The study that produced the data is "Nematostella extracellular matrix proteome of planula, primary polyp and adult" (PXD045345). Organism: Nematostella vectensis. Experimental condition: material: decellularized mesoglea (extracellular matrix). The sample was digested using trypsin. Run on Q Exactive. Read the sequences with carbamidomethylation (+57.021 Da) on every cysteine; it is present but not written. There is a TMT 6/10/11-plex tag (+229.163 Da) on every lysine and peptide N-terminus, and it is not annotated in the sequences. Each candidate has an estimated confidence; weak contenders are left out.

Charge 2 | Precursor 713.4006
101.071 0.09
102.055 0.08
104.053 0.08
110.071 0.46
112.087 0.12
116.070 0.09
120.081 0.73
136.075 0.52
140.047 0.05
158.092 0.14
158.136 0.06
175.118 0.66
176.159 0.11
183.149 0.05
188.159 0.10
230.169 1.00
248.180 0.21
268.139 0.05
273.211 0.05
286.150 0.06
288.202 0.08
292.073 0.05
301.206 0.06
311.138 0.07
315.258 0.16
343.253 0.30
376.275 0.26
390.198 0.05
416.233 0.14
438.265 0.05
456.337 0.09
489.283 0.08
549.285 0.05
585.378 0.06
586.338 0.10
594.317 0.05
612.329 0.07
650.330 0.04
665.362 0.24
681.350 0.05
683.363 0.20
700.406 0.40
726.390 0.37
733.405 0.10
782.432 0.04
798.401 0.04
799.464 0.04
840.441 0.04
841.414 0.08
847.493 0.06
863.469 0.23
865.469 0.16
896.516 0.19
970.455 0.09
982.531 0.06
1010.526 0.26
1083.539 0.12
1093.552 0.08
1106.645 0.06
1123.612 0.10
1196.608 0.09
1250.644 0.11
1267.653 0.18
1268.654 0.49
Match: LIEDYFIQR
Confidence: 0.99
Runners-up: -
Modifications: only the fixed ones; Molecular formula: C64[13C]4H105N14[15N]O18; Calculated monoisotopic mass: 1424.7867 Da; Matched intensity: 55%; Taxon: Nematostella vectensis; Neutral mass: 1424.787 Da; Order taken from the database: none
Annotation: 175.118 = y1; 726.390 = y5; 841.414 = y6; 970.455 = y7; 1083.539 = y8; 343.253 = b1; 456.337 = b2; 585.378 = b3; 700.406 = b4; 863.469 = b5; 1010.526 = b6; 1123.612 = b7; 158.092 = y1-NH3; 286.150 = y2-NH3; 315.258 = a1; 311.138 = int YF; 101.071 = immonium Q; 102.055 = immonium E; 112.087 = immonium R-NH3; 120.081 = immonium F; 136.075 = immonium Y; 230.169 = cleaved tag